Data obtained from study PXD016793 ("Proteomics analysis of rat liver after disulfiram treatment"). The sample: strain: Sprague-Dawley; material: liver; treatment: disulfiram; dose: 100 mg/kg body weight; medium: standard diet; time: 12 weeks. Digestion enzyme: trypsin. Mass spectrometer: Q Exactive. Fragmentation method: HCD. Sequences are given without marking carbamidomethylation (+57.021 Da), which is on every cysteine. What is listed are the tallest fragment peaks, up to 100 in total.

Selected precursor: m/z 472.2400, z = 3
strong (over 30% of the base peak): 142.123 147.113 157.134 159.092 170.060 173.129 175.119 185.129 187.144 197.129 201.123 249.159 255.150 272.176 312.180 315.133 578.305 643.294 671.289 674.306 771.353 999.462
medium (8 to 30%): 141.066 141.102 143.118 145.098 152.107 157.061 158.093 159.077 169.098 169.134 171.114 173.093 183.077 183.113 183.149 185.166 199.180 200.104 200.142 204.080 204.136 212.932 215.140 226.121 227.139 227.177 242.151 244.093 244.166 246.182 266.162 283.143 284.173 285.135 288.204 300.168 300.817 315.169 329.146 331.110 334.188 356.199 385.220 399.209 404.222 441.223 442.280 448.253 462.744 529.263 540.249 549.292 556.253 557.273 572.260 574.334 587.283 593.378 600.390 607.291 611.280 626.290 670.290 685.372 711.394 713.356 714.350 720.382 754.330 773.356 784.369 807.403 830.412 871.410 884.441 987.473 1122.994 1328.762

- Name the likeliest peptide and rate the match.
  WLQEALSDSTHK, 0.90

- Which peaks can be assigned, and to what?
  y1 (147.113), imm. W (159.092), y2-H2O (266.162), a2 (272.176), y2 (284.173), y5-H2O^2 (285.135), b2 (300.168), y6-NH3^2 (329.146), y3 (385.220), b4-NH3 (540.249), b4 (557.273), y5 (587.283), b5-NH3 (611.280), b11-NH3^2 (626.290), y6 (674.306), y9 (987.473)